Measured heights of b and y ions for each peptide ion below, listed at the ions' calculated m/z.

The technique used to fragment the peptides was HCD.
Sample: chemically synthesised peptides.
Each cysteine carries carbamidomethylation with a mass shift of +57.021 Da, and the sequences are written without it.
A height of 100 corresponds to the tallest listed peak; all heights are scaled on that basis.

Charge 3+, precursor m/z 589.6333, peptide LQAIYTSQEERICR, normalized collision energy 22
175.119 1 y1+
242.150 22 b2+
302.671 1 y4++
313.187 9 b3+
367.192 1 y5++
426.271 2 b4+
495.743 1 y7++
539.259 1 y8++
589.783 12 y9++
671.314 27 y10++
727.856 19 y11++
733.377 1 y5+
763.375 100 y12++
827.404 5 y13++

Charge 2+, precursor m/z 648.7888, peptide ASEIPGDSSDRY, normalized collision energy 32
159.076 5 b2+
182.081 1 y1+
288.119 24 b3+
338.182 5 y2+
401.203 3 b4+
448.691 20 y8++
453.209 1 y3+
498.256 1 b5+
505.233 1 y9++
540.241 1 y4+
627.273 12 y5+
742.300 3 y6+
799.322 9 y7+
896.374 100 y8+
1009.458 3 y9+
1138.501 1 y10+

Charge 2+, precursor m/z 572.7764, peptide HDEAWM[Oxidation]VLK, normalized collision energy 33
147.113 85 y1+
253.093 100 b2+
260.197 58 y2+
320.130 9 b5++
359.265 16 y3+
382.136 17 b3+
393.647 73 b6++
443.182 5 b7++
453.173 28 b4+
506.301 9 y4+
639.252 38 b5+
692.380 8 y5+
763.417 12 y6+
786.288 59 b6+
885.356 51 b7+
892.460 28 y7+
1007.487 46 y8+

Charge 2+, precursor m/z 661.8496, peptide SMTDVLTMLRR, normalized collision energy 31
175.119 37 y1+
219.080 21 b2+
320.127 5 b3+
331.220 2 y2+
338.700 2 y5++
395.242 5 y6++
435.154 13 b4+
444.304 1 y3+
444.776 100 y7++
502.289 10 y8++
534.223 7 b5+
552.813 19 y9++
575.345 4 y4+
618.334 6 y10++
647.307 2 b6+
676.392 14 y5+
748.355 2 b7+
789.476 13 y6+
888.545 2 y7+
1003.572 4 y8+
1104.619 7 y9+
1148.580 18 b10+

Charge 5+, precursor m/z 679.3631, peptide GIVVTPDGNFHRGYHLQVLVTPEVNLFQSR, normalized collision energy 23
171.113 28 b2+
175.119 2 y1+
195.608 1 y3++
262.151 8 y2+
269.143 6 y4++
270.181 47 b3+
325.685 6 y5++
369.250 14 b4+
382.706 9 y6++
390.210 26 y3+
432.240 7 y7++
470.297 14 b5+
537.278 100 y4+
545.288 26 y9++
595.812 4 y10++
631.324 1 b17+++
645.346 3 y11++
647.339 1 b12++
650.362 27 y5+
664.346 2 b18+++
675.849 1 b13++
682.377 1 b7+
702.041 2 b19+++
735.064 3 b20+++
739.398 1 b8+
757.381 1 b14++
764.405 37 y6+
768.746 7 b21+++
798.433 1 y20+++
844.112 8 b23+++
847.456 1 y21+++
853.441 1 b9+
863.473 9 y7+
877.134 1 b24+++
915.149 1 b25+++
946.482 2 b17++
975.170 1 y25+++
992.516 1 y8+
996.016 1 b18++
1073.563 2 b29+++
1089.569 6 y9+
1102.092 5 b20++
1137.569 2 b11+
1152.616 7 b21++
1190.616 1 y10+
1265.664 5 b23++

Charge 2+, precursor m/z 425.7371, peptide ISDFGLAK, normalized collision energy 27
147.113 2 y1+
201.123 12 b2+
218.150 9 y2+
268.166 1 y5++
316.150 2 b3+
331.234 2 y3+
369.195 1 y7++
388.255 7 y4+
463.219 1 b4+
520.240 4 b5+
535.324 20 y5+
633.324 1 b6+
650.351 35 y6+
737.383 100 y7+

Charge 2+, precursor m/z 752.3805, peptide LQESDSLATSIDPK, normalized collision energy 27
147.113 3 y1+
242.150 100 b2+
244.166 77 y2+
359.193 14 y3+
371.193 24 b3+
458.225 4 b4+
472.277 4 y4+
559.309 16 y5+
573.251 6 b5+
631.809 1 y12++
660.356 22 y6+
695.838 9 y13++
731.393 37 y7+
773.368 6 b7+
844.477 12 y8+
931.509 18 y9+
945.452 2 b9+
1032.484 1 b10+
1046.536 15 y10+
1133.568 39 y11+
1145.568 1 b11+
1260.595 6 b12+
1262.611 82 y12+
1390.670 2 y13+

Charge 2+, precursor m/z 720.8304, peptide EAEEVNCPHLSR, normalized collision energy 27
175.119 26 y1+
201.087 7 b2+
262.151 33 y2+
375.235 13 y3+
459.172 11 b4+
556.269 9 y9++
609.347 79 y5+
620.791 22 y10++
656.309 13 y11++
769.377 26 y6+
883.420 100 y7+
982.489 41 y8+
1111.531 27 y9+

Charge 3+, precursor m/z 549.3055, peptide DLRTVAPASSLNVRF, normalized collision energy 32
166.086 4 y1+
229.118 1 b2+
243.637 1 b4++
293.171 2 b5++
322.187 5 y2+
324.695 2 y5++
328.690 7 b6++
368.211 2 y6++
377.216 22 b7++
385.219 2 b3+
411.727 1 y7++
412.735 6 b8++
421.256 9 y3+
447.246 2 y8++
456.251 5 b9++
486.267 4 b4+
495.772 17 y9++
499.767 1 b10++
531.291 3 y10++
535.299 47 y4+
585.336 19 b5+
631.349 1 y12++
648.383 23 y5+
656.373 100 b6+
735.415 23 y6+
740.915 1 b14++
753.425 1 b7+
822.447 41 y7+
824.462 19 b8+
893.484 19 y8+
911.495 4 b9+
990.537 6 y9+
998.527 5 b10+
1061.574 1 y10+

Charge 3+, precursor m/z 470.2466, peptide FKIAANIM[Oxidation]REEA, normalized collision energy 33
219.098 3 y2+
266.168 3 b5++
276.171 72 b2+
323.190 8 b6++
348.140 2 y3+
382.684 17 y6++
389.255 38 b3+
460.292 24 b4+
504.241 68 y4+
531.329 33 b5+
595.821 2 b10++
631.332 4 y11++
645.372 29 b6+
651.277 100 y5+
660.342 2 b11++
758.456 5 b7+
764.361 18 y6+
878.404 3 y7+
949.441 3 y8+
1020.478 3 y9+

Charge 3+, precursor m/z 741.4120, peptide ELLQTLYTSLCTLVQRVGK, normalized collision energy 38
147.113 23 y1+
204.134 21 y2+
243.134 94 b2+
356.218 8 b3+
459.304 18 y4+
530.800 7 y9++
587.362 62 y5+
630.858 11 y11++
681.382 28 y12++
686.431 67 y6+
762.914 19 y13++
799.515 39 y7+
900.562 58 y8+
962.519 7 b8+
1060.593 100 y9+
1173.677 23 y10+
1260.709 35 y11+
1361.757 40 y12+

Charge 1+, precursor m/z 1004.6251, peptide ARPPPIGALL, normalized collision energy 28
228.146 4 b2+
583.381 4 y6+
680.434 10 y7+
760.446 3 b8+
777.487 100 y8+
873.531 8 b9+